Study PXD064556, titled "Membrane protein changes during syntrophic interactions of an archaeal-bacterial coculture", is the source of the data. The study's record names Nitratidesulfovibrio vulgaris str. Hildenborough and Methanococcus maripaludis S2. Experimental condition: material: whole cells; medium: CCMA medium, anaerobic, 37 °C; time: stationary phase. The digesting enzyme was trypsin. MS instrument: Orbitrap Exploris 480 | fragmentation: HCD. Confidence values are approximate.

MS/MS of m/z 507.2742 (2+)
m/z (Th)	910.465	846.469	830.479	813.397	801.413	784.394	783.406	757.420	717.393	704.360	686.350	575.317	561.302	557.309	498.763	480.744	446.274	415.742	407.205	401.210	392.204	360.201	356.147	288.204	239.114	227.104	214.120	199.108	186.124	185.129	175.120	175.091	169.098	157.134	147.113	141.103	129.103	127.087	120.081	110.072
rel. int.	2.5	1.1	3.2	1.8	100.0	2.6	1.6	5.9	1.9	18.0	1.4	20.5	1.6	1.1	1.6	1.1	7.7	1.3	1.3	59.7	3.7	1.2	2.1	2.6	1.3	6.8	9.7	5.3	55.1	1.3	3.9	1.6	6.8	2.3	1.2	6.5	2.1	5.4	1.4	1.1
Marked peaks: y(1)+ (175.120), b(2)-H2O+ (239.114), y(2)+ (288.204), precursor-NH3++ (498.763), y(5)+ (561.302), y(7)+ (757.420)
Candidate: QQPVASDLR (prob. 90%)
Modifications: none
Elemental formula: C42H72N14O15
Cleavages seen: 4 of 8
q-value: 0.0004
From protein: Phosphate-specific transport system accessory protein PhoU (MMP1099, Q6LY92)
Protein positions: 71-79
Protein's organism: Methanococcus maripaludis
Residues the ladder does not order: P3-V4, A5-D7
Apparently also in the isolation window: NVPEEGTIR (2+), giving b(2)+ (214.120), y(4)+ (446.274), y(5)+ (575.317), y(6)+ (704.360), y(7)+ (801.413)